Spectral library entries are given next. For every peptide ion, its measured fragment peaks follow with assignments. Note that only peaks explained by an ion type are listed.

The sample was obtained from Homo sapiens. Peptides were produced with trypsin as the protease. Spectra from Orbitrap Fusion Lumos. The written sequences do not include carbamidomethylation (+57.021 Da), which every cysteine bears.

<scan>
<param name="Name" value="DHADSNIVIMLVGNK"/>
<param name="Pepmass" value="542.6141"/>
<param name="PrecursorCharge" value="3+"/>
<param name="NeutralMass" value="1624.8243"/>
<mass>147.1119 185.1641 213.1589 217.1359 243.1442 244.1277 245.1308 253.0921 261.1553 271.1403 301.1502 318.1764 324.1295 344.1991 358.2153 377.1606 400.2169 417.2450 426.6947 439.1568 457.2835 483.2354 508.1792 513.3021 526.1897 530.3286 612.2351 622.2200 640.2307 661.3682 725.3192 735.3063 753.3139 757.4302 774.4518 824.3917 834.3713 835.3589 852.3824 873.5193 965.4657 1096.5015</mass>
<intensity>4 24 26 16 2 3 18 12 10 2 3 37 8 7 10 3 3 38 8 10 5 5 4 2 8 40 6 30 97 55 16 4 100 2 84 2 3 5 37 27 13 3</intensity>
<annotation>"y1" "internal IV-CO" "internal IV" "internal IM-CO" "y2-H2O" "y2-NH3" "internal IM" "b2" "y2" "internal VGN" "y3-NH3" "y3" "b3" "internal VIM" "internal IML" "b7(2+)" "y4-NH3" "y4" "b8(2+)" "b4" "internal IVIM" "b9(2+)" "b5-H2O" "y5-NH3" "b5" "y5" "a6" "b6-H2O" "b6" "y6" "a7" "b7-H2O" "b7" "y7-NH3" "y7" "a8" "b8-H2O" "b8-NH3" "b8" "y8" "b9" "b10"</annotation>
</scan>
Conf.: 99%

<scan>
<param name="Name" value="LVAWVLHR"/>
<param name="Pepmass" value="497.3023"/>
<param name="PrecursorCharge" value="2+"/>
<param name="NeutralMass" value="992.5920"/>
<mass>110.0707 143.1182 159.0911 171.1120 175.1186 185.1642 213.1591 230.1304 258.1236 284.1961 295.1493 312.1768 355.7083 357.1908 391.2272 425.2613 440.7591 442.2831 470.2747 524.3308 710.4100 764.4218 781.4466 880.5133</mass>
<intensity>9 2 7 3 15 63 30 4 10 8 3 8 5 4 13 18 4 3 3 32 31 6 100 9</intensity>
<annotation>"Imm-H" "internal VA-CO" "Imm-W" "internal VA" "y1" "a2" "b2" "internal AW-CO" "internal AW" "b3" "y2-NH3" "y2" "y5(2+)" "internal VAW" "y6(2+)" "y3" "y7(2+)" "a4" "b4" "y4" "y5" "y6-NH3" "y6" "y7"</annotation>
</scan>
Conf.: 99%

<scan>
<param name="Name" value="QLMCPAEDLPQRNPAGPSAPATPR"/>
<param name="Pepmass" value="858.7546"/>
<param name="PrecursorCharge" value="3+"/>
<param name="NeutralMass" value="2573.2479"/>
<mass>175.1182 214.1547 224.1393 242.1497 255.1451 272.1721 292.0786 298.1393 355.1790 356.1662 373.1909 413.1673 515.2106 516.2001 541.3095 758.9025 796.4297 815.4443 852.7531 872.9584 924.4833 927.3669 937.4782 937.9800 972.9925 1012.5190 1013.0170 1135.5803 1167.0586 1499.7595</mass>
<intensity>8 65 25 43 9 11 7 10 8 16 39 20 13 12 25 56 26 100 54 32 13 8 16 25 20 10 19 14 94 7</intensity>
<annotation>"y1" "a2" "b2-H2O" "b2" "y2-NH3" "y2" "internal MC" "internal PAE" "b3-H2O" "b3-NH3" "b3" "internal PAED" "b4-H2O" "b4-NH3" "y5" "y15(2+)" "y8" "y16(2+)" "precursor-H2O(3+)" "y17(2+)" "y10" "b8-H2O" "y18(2+)" "y18(2+) isotope" "y19(2+)" "y20-H2O(2+)" "y20-NH3(2+)" "y12" "y22(2+)" "y15-NH3"</annotation>
</scan>
Conf.: 95%